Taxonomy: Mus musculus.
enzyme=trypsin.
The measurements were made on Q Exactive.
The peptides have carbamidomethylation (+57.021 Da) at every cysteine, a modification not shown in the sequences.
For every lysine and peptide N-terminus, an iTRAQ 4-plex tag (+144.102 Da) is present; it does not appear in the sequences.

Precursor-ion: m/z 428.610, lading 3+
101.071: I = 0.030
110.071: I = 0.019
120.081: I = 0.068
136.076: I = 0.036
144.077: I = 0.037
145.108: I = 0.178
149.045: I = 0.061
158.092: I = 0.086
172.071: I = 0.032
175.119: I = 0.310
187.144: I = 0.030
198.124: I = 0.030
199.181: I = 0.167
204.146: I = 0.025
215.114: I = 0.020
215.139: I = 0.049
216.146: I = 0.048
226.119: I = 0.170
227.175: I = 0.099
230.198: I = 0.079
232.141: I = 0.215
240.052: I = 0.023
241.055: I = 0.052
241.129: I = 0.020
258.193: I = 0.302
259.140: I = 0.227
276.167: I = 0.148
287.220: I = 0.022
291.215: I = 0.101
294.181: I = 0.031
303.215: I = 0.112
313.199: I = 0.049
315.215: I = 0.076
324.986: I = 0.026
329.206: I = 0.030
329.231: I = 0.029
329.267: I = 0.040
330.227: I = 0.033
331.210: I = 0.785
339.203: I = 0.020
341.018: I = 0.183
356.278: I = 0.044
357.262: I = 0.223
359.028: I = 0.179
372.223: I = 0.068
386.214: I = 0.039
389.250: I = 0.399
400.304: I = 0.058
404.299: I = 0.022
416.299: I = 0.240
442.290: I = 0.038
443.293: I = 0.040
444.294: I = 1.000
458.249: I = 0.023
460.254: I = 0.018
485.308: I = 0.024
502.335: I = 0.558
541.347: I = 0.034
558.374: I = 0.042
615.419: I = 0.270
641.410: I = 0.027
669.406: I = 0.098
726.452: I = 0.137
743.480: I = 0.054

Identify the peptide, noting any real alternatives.
SVIPQIIITR
Probability correct: 99%

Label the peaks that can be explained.
immonium Q 101.07, cleaved tag 145.11, y1-NH3 158.09, y1 175.12, int(IT-CO) 187.14, int(PQ-CO) 198.12, int(II-CO) 199.18, a1 204.15, int(IT) 215.14, int(PQ) 226.12, int(II) 227.18, b1 232.14, y2-NH3 259.14, y2 276.17, a2 303.22, b2-H2O 313.20, b2 331.21, int(IPQ) 339.20, y3-NH3 372.22, y3 389.25, a3 416.30, b3 444.29, y4-NH3 485.31, y4 502.34, b4 541.35, y5 615.42, a5 641.41, b5 669.41, y6-NH3 726.45, y6 743.48

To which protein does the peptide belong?
Spermatogenesis-associated protein 33 (Spata33, Q8C624), residues 76 to 85.

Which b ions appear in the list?
b1, b2, b3, b4 and b5.

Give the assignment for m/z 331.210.
For m/z 331.210, the assignment is b2: the first 2 residues (SV), charge 1+.

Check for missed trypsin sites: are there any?
Missed sites: 0.